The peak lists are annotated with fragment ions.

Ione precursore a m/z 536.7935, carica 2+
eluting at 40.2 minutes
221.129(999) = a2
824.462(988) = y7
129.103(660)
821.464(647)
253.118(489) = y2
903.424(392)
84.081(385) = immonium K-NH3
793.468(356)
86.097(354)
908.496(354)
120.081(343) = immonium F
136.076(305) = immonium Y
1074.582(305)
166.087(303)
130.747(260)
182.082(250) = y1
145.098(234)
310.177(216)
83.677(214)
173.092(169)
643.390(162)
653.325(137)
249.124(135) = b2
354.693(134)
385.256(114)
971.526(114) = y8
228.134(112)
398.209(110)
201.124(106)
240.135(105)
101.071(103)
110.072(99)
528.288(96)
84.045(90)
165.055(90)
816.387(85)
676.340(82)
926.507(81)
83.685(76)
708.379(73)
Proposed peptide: TFSVRKTAY
Certainty: 98%
Formula: C49H77N13O14
Monoisotopic mass: 1071.5713 Da
Matched intensity: 39%
Bond coverage: 4 of 8
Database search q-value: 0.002
From protein: Bromodomain-containing protein 1 (BRD1, O95696)
Species: Homo sapiens
Measured neutral mass: 1071.572 Da
Residues whose order the peaks leave open: S3-T7
Probable co-eluting peptide: KQKHGEISF (2+, m/z 537.29): y1 at 166.087; b3 at 385.256; b6 at 708.379; b7 at 821.464; b8 at 908.496

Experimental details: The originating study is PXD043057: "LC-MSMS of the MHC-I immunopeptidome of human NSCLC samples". The specimen is from Homo sapiens. Conditions of this sample: material: lung tumor tissue; clinical group: non-small cell lung carcinoma; extract: MHC class I immunoprecipitation (W6/32), eluted peptides. The peptides were not produced by a protease digestion step. Note that the instrument was orbitrap.